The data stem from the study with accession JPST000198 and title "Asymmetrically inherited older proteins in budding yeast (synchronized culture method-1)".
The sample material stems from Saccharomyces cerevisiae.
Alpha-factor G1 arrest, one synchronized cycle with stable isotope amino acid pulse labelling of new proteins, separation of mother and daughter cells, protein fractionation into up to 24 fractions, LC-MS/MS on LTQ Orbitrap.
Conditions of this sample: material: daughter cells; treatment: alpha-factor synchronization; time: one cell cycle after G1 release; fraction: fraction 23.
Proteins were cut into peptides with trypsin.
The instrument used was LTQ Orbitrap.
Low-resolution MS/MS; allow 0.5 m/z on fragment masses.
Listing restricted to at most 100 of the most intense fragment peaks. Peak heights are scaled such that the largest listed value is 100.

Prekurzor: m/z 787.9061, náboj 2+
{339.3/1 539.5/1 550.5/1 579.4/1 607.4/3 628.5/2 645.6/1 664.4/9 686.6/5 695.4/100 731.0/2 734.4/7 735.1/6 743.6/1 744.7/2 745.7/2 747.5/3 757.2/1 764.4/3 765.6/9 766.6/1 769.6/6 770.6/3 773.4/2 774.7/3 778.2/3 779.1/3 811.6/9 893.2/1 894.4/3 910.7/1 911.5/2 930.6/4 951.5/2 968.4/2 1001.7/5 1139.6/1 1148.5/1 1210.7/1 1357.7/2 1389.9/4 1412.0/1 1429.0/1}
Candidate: NAPGSFALFGGNAFAK[Label:13C(6)] - possible, 60%; something unlisted - possible, 40%
Ions assigned: b7-NH3 (628.5); y14-H2O(2+) (686.6); y14(2+) (695.4); y9 (930.6); y14 (1389.9)